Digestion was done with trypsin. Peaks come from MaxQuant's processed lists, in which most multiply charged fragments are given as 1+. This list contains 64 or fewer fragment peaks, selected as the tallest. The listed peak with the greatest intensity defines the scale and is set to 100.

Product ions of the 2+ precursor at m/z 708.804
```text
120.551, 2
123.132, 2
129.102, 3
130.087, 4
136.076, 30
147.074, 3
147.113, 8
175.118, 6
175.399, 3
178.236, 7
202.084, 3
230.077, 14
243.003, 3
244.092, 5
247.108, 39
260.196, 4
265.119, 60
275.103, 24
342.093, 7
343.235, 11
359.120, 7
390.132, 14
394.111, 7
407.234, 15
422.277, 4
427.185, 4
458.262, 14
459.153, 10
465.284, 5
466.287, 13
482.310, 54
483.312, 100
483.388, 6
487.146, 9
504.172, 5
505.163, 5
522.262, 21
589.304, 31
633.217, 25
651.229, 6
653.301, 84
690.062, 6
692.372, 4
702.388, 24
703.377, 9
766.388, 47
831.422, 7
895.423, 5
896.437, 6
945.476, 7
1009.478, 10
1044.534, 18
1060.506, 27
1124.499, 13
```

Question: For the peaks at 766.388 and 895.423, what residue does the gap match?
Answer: Gap 129.035: glutamate (E), residue mass 129.043.

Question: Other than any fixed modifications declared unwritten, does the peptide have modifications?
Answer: Yes, list oxidation on M9.

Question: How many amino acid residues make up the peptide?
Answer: Residues: 11.

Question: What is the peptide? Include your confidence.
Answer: EYDNEIMDM(ox)LK, near certain, 99%

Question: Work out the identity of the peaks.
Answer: y1-H2O = 129.102; y1-NH3 = 130.087; Imm-Y = 136.076; y1 = 147.113; internal DN-CO = 202.084; internal DN = 230.077; internal NE = 244.092; y2 = 260.196; a2 = 265.119; b2-H2O = 275.103; y3-CH4SO = 343.235; internal DNE = 359.120; b3-H2O = 390.132; internal MDM(ox) = 394.111; y3 = 407.234; y4-CH4SO = 458.262; b4-H2O = 504.172; b4-NH3 = 505.163; y4 = 522.262; y5-CH4SO = 589.304; b5-H2O = 633.217; b5 = 651.229; y5 = 653.301; y6-CH4SO = 702.388; y6 = 766.388; y7 = 895.423; y8-CH4SO = 945.476; y8 = 1009.478; y9-CH4SO = 1060.506; y9 = 1124.499

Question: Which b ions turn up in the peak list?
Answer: b5.